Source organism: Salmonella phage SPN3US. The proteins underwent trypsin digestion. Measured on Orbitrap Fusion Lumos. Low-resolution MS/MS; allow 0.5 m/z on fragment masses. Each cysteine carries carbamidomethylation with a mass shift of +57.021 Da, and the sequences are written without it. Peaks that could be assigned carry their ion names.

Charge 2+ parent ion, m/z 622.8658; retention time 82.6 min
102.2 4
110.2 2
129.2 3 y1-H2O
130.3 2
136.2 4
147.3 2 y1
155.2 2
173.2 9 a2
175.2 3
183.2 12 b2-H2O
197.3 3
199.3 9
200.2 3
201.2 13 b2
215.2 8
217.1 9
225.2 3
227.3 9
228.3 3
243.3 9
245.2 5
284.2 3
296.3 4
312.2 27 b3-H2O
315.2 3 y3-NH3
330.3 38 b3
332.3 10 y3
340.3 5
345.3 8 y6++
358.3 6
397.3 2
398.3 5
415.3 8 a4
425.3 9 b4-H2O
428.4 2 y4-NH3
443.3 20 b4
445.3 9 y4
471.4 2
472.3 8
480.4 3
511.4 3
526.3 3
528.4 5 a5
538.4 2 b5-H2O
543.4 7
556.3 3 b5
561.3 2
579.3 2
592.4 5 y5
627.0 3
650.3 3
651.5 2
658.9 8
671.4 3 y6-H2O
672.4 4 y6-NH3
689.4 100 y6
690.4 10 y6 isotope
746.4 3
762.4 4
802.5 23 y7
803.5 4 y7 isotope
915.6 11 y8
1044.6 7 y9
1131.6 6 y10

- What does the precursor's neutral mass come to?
  1243.717 Da, where the mass equals 2 times (m/z − 1.00728).

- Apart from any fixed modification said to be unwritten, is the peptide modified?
  None to report.

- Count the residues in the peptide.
  11 amino acid residues.

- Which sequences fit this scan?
  1. LSELLPFLNAK, probability 0.99

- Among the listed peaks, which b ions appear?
  b2, b3, b4 and b5.

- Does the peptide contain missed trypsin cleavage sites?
  Missed sites: 0.

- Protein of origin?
  Virion structural protein (SPN3US_0139, G5DEN2), residues 83 to 93.